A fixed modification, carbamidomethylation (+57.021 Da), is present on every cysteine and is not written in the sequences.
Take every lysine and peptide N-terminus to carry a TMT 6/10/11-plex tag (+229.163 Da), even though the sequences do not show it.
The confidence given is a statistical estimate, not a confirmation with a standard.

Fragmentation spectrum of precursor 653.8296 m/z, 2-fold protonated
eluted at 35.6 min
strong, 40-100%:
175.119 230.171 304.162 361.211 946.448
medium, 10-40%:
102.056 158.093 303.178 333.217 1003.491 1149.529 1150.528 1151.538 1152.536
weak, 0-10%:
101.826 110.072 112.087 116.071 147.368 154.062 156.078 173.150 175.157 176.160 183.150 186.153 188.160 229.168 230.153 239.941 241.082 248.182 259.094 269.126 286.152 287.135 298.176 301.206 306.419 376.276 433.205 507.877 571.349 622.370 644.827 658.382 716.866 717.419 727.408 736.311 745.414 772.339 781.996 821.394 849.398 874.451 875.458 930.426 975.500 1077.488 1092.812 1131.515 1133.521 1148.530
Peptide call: MPLSSEEER, 0.99
Modifications: only the fixed ones; Bond coverage: 8 of 8; From protein: Ubiquitin-like modifier-activating enzyme 6 (UBA6, A0A669CNE9); Residues: 809-817; Stretches of unproven order: none
Assignments:
m/z 102.056: E immonium
m/z 112.087: R-NH3 immonium
m/z 158.093: y1-NH3
m/z 175.119: y1
m/z 230.171: cleaved tag
m/z 241.082: int EE-H2O
m/z 259.094: int EE
m/z 286.152: y2-H2O
m/z 287.135: y2-NH3
m/z 298.176: int PLS
m/z 304.162: y2
m/z 333.217: a1
m/z 361.211: b1
m/z 433.205: y3
m/z 571.349: b3
m/z 644.827: precursor-H2O++
m/z 658.382: b4
m/z 717.419: a5
m/z 727.408: b5-H2O
m/z 736.311: y6
m/z 745.414: b5
m/z 849.398: y7
m/z 874.451: b6
m/z 875.458: b6 13C
m/z 946.448: y8
m/z 975.500: a7
m/z 1003.491: b7

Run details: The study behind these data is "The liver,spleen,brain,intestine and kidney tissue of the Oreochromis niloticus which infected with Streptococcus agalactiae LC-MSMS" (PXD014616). In terms of species, the sample is from Oreochromis niloticus niloticus. Nile tilapia were infected with a virulent Streptococcus agalactiae strain (HN016) or its attenuated passage-derived strain (YM001), alongside uninfected controls, to study how the pathogen causes acute meningitis. Host tissues were analysed by TMT-labelled quantitative proteomics with high-pH peptide fractionation. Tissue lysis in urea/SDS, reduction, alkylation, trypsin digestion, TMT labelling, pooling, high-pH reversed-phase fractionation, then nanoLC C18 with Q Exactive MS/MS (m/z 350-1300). Sample details: fraction: 5. Enzyme used for proteolysis: trypsin. The instrument was Q Exactive, and the fragmentation method was HCD.